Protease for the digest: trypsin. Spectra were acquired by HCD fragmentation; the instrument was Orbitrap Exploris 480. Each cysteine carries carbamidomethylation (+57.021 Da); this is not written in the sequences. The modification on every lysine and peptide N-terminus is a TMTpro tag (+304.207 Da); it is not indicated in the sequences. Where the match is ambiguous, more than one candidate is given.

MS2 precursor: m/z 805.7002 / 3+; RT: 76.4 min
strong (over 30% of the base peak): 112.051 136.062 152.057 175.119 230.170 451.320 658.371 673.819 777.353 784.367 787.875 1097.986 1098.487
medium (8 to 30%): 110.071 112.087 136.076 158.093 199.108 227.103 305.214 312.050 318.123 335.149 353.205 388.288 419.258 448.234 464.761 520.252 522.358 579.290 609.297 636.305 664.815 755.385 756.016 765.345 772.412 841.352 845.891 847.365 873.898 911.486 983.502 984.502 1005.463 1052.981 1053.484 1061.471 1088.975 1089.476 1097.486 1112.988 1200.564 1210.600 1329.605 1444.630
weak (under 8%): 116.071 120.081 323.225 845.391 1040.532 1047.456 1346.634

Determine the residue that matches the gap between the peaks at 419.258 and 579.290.
Difference 160.032, in line with cysteine (C) with carbamidomethylation (residue mass 160.031).

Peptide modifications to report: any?
Yes. What should be reported: oxidation on M3.

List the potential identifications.
NCM[Oxidation]DIDECERNPLLCR
Certainty: near certain

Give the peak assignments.
112.087 imm R-NH3, 158.093 y1-NH3, 175.119 y1, 305.214 whole tag, 318.123 y2-NH3, 335.149 y2, 419.258 b1, 448.234 y3, 464.761 y7^2, 579.290 b2, 609.297 y9^2, 658.371 y5, 664.815 y10-H2O^2, 673.819 y10^2, 755.385 y6-NH3, 772.412 y6, 777.353 b4-CH4SO, 784.367 parent-CH4SO^3, 787.875 y12^2, 841.352 b4, 845.391 y13^2, 845.891 y13^2 iso1, 911.486 y7-NH3, 1005.463 b6-CH4SO, 1040.532 y8-NH3, 1200.564 y9-NH3, 1329.605 y10-NH3, 1346.634 y10, 1444.630 y11-NH3

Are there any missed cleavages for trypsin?
The count is 1, after R10.

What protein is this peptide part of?
Fibrillin-2 (FBN2, P35556), residues 1155 to 1170.

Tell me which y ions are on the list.
y1, y2, y3, y5, y6, y7, y9, y10, y12 and y13.